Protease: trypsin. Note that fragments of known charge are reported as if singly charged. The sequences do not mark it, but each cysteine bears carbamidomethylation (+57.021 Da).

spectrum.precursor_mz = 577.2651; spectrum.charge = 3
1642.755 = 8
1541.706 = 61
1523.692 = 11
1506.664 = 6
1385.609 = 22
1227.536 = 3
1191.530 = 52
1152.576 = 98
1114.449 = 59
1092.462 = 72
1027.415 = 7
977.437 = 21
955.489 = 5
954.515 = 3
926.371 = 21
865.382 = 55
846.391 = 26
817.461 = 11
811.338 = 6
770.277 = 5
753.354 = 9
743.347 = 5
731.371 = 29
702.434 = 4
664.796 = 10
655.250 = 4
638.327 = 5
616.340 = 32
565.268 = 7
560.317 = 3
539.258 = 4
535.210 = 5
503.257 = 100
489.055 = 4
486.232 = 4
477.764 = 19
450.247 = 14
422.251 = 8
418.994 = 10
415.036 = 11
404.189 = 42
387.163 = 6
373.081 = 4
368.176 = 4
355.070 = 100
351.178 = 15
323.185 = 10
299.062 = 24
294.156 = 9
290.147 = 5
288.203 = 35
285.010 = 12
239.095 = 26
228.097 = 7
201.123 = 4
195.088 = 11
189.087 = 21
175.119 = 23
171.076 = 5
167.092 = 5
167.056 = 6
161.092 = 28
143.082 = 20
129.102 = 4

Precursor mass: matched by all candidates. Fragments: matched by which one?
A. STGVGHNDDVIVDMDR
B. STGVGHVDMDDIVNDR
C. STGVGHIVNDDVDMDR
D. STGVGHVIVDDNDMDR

Candidate B, STGVGHVDMDDIVNDR.

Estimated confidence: 0.99
Fragment assignments: {"161.092": "a2", "167.092": "internal-GH-CO", "171.076": "b2-H2O", "175.119": "y1", "189.087": "b2", "195.088": "internal-GH", "228.097": "b3-H2O", "290.147": "y2", "294.156": "internal-VGH", "351.178": "internal-GVGH", "368.176": "b8-H2O^2+", "387.163": "y3-NH3", "404.189": "y3", "486.232": "y4-NH3", "503.257": "y4", "539.258": "b6", "616.340": "y5", "638.327": "b7", "664.796": "y11^2+", "731.371": "y6", "753.354": "b8", "846.391": "y7", "977.437": "y8", "1092.462": "y9", "1114.449": "b11", "1191.530": "y10", "1227.536": "b12", "1385.609": "y12", "1523.692": "y14-H2O", "1541.706": "y14", "1642.755": "y15"}